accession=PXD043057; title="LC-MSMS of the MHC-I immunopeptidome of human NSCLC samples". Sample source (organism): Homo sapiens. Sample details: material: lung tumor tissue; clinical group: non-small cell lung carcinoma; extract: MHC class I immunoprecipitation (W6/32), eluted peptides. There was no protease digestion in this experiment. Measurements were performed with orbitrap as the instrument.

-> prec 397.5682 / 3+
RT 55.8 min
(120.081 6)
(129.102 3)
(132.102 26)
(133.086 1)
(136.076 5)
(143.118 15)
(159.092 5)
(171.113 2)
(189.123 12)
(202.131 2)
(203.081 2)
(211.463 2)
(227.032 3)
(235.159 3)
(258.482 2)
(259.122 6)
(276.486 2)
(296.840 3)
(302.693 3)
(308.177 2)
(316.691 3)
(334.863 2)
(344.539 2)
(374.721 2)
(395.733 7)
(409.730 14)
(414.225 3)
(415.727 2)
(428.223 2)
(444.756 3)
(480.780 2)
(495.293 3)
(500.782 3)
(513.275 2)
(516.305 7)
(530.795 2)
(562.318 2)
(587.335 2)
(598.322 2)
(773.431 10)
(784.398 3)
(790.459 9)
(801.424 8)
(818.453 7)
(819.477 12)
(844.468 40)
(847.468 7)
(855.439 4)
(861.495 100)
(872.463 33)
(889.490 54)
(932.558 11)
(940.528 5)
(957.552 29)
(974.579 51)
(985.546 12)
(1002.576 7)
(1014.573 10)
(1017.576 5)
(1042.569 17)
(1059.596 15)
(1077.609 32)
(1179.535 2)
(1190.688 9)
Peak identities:
132.102 y1 +L
189.123 y2 +G
235.159 b3^2 +RRR
316.691 b4^2 +Y
818.453 b5 +W
409.730 b5^2
889.490 b6 +A
1002.576 b7 +L
1059.596 b8 +G
171.113 y2-H2O
308.177 b4-NH3^2
801.424 b5-NH3
872.463 b6-NH3
985.546 b7-NH3
1042.569 b8-NH3
790.459 a5
861.495 a6
974.579 a7
1190.688 prec
136.076 Y immonium
159.092 W immonium
Best candidate: RRRYWALGL
Certainty: high
PTMs: none
Theoretical neutral mass: 1189.6832 Da
Intensity explained: 60%
Bonds covered: 6 of 8
Source protein: Gamma-secretase subunit APH-1A (APH1A, Q96BI3)
Precursor neutral mass: 1189.683 Da
Residues the ladder does not order: none